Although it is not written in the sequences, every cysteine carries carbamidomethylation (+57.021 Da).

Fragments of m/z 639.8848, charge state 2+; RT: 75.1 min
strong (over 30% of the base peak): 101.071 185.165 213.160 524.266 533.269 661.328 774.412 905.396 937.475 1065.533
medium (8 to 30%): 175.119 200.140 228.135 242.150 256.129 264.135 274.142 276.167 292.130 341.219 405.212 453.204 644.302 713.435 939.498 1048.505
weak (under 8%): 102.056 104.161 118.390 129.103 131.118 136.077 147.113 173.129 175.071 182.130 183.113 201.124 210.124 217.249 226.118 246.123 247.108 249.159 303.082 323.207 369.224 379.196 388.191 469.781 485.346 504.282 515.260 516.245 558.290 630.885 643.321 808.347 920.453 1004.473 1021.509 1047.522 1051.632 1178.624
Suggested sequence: QVLPQPMPIKK, fairly confident
Calculated mass: 1277.7530 Da; Precursor mass error: +1.6 ppm; Matched intensity: 16%; Bond coverage: 5 of 10; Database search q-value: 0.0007; Protein: Rabphilin-3A (RPH3A, Q9Y2J0); Organism: Homo sapiens; Stretches of unproven order: Q1-V2, P4-Q5, P6-M7, P8-K10
Assigned peaks: y1 = 147.113, y4 = 485.346, y6 = 713.435, y8²⁺ = 469.781, y9 = 1051.632, b2 = 228.135, b3 = 341.219, y1-H2O = 129.103, b2-H2O = 210.124, b3-H2O = 323.207, a1 = 101.071, a2 = 200.140, prec-H2O²⁺ = 630.885
Another precursor seems to contribute: VLQYLQQETR/2 at m/z 639.35, with y1 = 175.119, b2 = 213.160, y2 = 276.167, y3 = 405.212, b4 = 504.282, y4 = 533.269, y5 = 661.328, y6 = 774.412, y7 = 937.475, y8 = 1065.533, y9 = 1178.624

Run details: The sample was obtained from Homo sapiens. The protease used was trypsin. Instrument: Q Exactive HF (fragmentation by HCD).